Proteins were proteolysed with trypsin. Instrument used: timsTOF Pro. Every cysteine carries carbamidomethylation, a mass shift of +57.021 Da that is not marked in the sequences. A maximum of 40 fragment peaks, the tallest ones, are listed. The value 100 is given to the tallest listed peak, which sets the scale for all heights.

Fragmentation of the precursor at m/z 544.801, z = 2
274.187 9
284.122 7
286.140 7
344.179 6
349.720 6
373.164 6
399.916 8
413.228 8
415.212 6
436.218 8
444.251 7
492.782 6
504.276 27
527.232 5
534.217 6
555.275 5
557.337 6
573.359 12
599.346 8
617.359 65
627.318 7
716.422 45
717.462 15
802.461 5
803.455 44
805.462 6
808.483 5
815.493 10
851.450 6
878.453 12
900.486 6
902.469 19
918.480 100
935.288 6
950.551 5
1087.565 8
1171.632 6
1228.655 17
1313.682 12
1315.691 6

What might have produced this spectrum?
GIDSVLTEVR, 99%

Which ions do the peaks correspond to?
* 274.187 = y2
* 286.140 = b3
* 344.179 = LTE internal
* 349.720 = y6-H2O++
* 504.276 = y4
* 599.346 = y5-H2O
* 617.359 = y5
* 716.422 = y6
* 803.455 = y7
* 900.486 = y8-H2O
* 918.480 = y8

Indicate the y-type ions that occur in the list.
y2, y4, y5, y6, y7 and y8.

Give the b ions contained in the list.
b3.

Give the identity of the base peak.
m/z 918.480 is identified as y8, representing the last 8 residues (DSVLTEVR), charge 1+.

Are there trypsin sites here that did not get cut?
Count: 0.